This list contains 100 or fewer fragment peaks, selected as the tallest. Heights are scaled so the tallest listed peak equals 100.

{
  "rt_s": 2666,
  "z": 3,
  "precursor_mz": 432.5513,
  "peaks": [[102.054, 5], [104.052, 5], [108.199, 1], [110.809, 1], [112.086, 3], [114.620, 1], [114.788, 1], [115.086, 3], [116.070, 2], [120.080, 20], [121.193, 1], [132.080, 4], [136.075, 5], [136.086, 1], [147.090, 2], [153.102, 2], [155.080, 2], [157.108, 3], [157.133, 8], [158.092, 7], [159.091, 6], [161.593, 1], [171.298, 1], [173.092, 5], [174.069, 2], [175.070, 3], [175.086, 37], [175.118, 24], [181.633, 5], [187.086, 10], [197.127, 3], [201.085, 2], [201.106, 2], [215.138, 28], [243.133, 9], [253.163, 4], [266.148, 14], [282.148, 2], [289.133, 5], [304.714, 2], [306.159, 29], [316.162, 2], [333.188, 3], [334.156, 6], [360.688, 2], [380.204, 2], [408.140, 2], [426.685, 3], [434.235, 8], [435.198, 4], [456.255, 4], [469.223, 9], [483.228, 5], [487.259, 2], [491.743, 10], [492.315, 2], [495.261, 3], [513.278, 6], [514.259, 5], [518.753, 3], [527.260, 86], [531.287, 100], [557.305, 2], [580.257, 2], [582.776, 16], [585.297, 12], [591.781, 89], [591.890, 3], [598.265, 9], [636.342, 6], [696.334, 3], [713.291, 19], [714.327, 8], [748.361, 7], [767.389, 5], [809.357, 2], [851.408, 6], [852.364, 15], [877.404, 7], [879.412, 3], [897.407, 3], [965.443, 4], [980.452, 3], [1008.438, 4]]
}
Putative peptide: LEALRDEYMR, 0.99
Theoretical neutral mass: 1294.6340 Da
Precursor error: -1.5 ppm
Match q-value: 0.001
Identified fragments: 102.054 is imm. E | 104.052 is imm. M | 112.086 is imm. R-NH3 | 136.075 is imm. Y | 157.108 is y1-H2O | 158.092 is y1-NH3 | 173.092 is internal EA-CO | 175.118 is y1 | 201.085 is internal EA | 215.138 is a2 | 243.133 is b2 | 289.133 is y2-NH3 | 306.159 is y2 | 408.140 is internal DEY | 426.685 is y6-NH3++ | 435.198 is y6++ | 456.255 is internal ALRD | 469.223 is y3 | 483.228 is y7-NH3++ | 491.743 is y7++ | 514.259 is internal LRDE | 518.753 is y8-NH3++ | 527.260 is y8++ | 580.257 is y4-H2O | 582.776 is y9-H2O++ | 591.781 is y9++ | 598.265 is y4 | 713.291 is y5 | 852.364 is y6-NH3 | 965.443 is y7-NH3

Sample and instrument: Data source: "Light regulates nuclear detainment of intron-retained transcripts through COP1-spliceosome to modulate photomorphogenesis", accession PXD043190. Origin (species): Arabidopsis thaliana. Sample details: genotype: DCS2 overexpression (YFP tag); treatment: immunoprecipitation bait DCS2 (YFP tag). The proteins underwent trypsin digestion. The spectra come from Orbitrap Fusion, and fragmentation was by HCD.